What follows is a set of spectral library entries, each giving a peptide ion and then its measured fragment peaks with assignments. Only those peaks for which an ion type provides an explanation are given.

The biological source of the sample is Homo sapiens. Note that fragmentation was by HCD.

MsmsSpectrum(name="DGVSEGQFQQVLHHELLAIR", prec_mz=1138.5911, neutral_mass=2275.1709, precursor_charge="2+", mz=[101.071, 110.071, 120.081, 175.119, 185.128, 217.082, 244.130, 272.124, 276.133, 288.203, 341.146, 359.154, 359.240, 470.188, 472.323, 488.200, 585.406, 673.285, 714.448, 720.413, 802.455, 820.350, 851.509, 886.486, 894.999, 959.521, 960.024, 988.568, 994.518, 1003.033, 1072.564, 1081.075, 1101.651, 1129.586, 1130.077, 1200.712, 1288.615, 1328.778, 1425.662, 1562.736, 1603.891, 1788.968, 1804.866], I=[124, 206, 190, 885, 59, 159, 64, 175, 72, 178, 63, 65, 392, 139, 281, 57, 427, 146, 458, 74, 207, 154, 984, 63, 418, 58, 76, 999, 131, 309, 63, 428, 748, 179, 526, 512, 57, 315, 146, 63, 187, 64, 60], label=["immonium Q", "immonium H", "immonium F", "y1", "internal-LA", "internal-SE", "a3", "b3", "internal-QF", "y2", "b4-18", "b4", "y3", "b5-18", "y4", "b5", "y5", "b7", "y6", "y12-17^2", "y13^2", "b8", "y7", "y15-17^2", "y15^2", "y16^2", "y16^2 isotope", "y8", "y17-17^2", "y17^2", "y19-17^2", "y19^2", "y9", "precursor-18^2", "precursor-17^2", "y10", "b12", "y11", "b13", "b14", "y13", "y15", "b16"])
Estimated probability: 99%

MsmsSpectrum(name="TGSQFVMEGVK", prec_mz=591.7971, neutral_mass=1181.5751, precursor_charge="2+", mz=[120.081, 129.103, 130.087, 131.082, 147.113, 159.077, 198.088, 216.099, 218.115, 228.098, 231.115, 246.109, 261.092, 303.203, 318.114, 356.158, 363.167, 374.167, 414.237, 417.180, 432.246, 460.241, 503.226, 503.759, 521.237, 532.270, 563.288, 582.790, 583.292, 662.356, 809.424, 920.461, 937.483, 1024.518, 1081.542], I=[53, 84, 73, 102, 140, 315, 79, 228, 37, 91, 39, 106, 46, 245, 45, 109, 40, 71, 45, 37, 174, 146, 46, 59, 61, 49, 505, 86, 87, 535, 999, 188, 160, 185, 97], label=["immonium F", "y1-18", "y1-17", "a2", "y1", "b2", "internal-SQ-18", "internal-SQ", "a3", "b3-18", "internal-VM", "b3", "internal-ME", "y3", "internal-MEG", "b4-18", "internal-SQF", "b4", "y4-18", "internal-VMEG", "y4", "y8-18^2", "b5-18", "y9-18^2", "b5", "y10-18^2", "y5", "precursor-18^2", "precursor-18^2 isotope", "y6", "y7", "y8-17", "y8", "y9", "y10"])
Estimated probability: 99%